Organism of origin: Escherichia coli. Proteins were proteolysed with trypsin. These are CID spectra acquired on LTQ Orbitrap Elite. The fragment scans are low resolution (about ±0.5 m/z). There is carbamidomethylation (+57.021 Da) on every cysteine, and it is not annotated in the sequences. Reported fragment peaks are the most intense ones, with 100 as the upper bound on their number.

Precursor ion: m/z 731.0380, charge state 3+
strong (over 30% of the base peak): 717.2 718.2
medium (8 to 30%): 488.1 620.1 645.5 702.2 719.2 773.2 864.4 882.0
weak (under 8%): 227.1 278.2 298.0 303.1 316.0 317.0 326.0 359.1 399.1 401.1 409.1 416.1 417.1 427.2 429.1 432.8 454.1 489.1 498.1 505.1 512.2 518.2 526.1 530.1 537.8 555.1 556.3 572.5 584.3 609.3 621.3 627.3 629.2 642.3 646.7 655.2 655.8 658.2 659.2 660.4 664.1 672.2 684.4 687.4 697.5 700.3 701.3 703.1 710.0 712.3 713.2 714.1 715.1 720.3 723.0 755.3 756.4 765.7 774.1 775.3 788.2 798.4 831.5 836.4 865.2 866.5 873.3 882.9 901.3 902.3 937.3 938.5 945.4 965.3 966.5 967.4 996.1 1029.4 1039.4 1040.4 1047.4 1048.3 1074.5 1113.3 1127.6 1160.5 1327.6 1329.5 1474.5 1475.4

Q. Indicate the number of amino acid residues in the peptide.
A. 19 residues in total.

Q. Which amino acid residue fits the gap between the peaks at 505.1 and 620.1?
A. The two peaks differ by 115.0; this matches aspartate (D), residue mass 115.0.

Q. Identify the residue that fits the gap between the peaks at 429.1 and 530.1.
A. The spacing comes out at 101.0. That corresponds to threonine (T), residue mass 101.0.

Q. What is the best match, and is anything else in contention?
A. ISDLTDQKPEVTFPDTQTR (high)

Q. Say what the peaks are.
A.
  298.0 b3-H2O
  316.0 b3
  359.1 y6(2+)
  401.1 a4
  429.1 b4
  488.1 y4-NH3
  489.1 y4-NH3 iso1
  505.1 y4
  512.2 b5-H2O
  530.1 b5
  620.1 y5
  621.3 y5 iso1
  645.5 y11(2+)
  717.2 y6
  718.2 y6 iso1
  755.3 b7-H2O
  756.4 b7-H2O iso1
  773.2 b7
  831.5 y14(2+)
  864.4 y7
  865.2 y7 iso1
  882.0 y15(2+)
  901.3 b8
  902.3 b8 iso1
  965.3 y8
  966.5 y8 iso1
  1327.6 b12
  1474.5 b13
  1475.4 b13 iso1